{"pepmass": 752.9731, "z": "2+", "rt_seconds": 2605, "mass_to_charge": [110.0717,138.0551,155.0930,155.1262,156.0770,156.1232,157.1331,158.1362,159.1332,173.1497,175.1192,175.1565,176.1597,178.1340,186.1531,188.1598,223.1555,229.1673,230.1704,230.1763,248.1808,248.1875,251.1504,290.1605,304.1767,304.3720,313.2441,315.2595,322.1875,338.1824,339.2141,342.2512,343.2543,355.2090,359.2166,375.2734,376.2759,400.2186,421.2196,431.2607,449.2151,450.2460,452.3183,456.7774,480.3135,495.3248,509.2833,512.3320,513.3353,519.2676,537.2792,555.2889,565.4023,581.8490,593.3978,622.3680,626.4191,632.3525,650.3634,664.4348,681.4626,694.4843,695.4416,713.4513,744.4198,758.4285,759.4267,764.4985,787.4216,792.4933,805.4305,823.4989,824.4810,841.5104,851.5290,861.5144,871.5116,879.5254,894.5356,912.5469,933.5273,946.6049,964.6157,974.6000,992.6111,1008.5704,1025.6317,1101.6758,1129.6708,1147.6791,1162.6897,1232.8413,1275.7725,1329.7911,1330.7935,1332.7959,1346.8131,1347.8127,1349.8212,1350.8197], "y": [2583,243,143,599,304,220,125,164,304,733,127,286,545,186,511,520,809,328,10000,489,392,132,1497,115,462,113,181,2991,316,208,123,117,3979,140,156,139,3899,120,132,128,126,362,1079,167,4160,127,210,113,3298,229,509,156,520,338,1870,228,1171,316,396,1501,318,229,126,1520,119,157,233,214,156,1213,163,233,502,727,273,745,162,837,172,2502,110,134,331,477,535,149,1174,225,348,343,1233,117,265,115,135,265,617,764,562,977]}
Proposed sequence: [+229.1629]-IHLAQSLHK[+229.1629]
Probability correct: 0.99
Modifications: a TMT 6/10/11-plex tag on the N-terminus and a TMT 6/10/11-plex tag on K9 | Formula: C63[13C]8H119N17[15N]2O16 | Mass error: +1.7 ppm | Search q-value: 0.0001 | From protein: Exportin-2 (CSE1L, P55060) | Neutral mass: 1503.932 Da | Residues whose order the peaks leave open: none
Interpreted peaks:
imm H: 110.0717
HL-CO internal: 223.1555
tag ion: 230.1704
HL internal: 251.1504
a1: 315.2595
HLA internal: 322.1875
SLH internal: 338.1824
b1: 343.2543
y1: 376.2759
LAQS internal: 400.2186
b6-H2O^2: 431.2607
HLAQ internal: 450.2460
a2: 452.3183
y6^2: 456.7774
b2: 480.3135
y2-H2O: 495.3248
y2: 513.3353
a3: 565.4023
y8^2: 581.8490
b3: 593.3978
y3: 626.4191
b4: 664.4348
y4-H2O: 695.4416
y4: 713.4513
a5: 764.4985
b5: 792.4933
y5-H2O: 823.4989
y5-NH3: 824.4810
y5: 841.5104
a6: 851.5290
b6-H2O: 861.5144
b6: 879.5254
y6-H2O: 894.5356
y6: 912.5469
a7: 964.6157
b7-H2O: 974.6000
b7: 992.6111
y7: 1025.6317
a8: 1101.6758
b8: 1129.6708
y8: 1162.6897

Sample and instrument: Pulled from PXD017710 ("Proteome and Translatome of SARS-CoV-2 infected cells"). Sample: Homo sapiens. Conditions of this sample: run type: fraction series; material: cells; fraction: 8. Enzyme: trypsin. Fragment spectra were generated by HCD and measured on Q Exactive HF.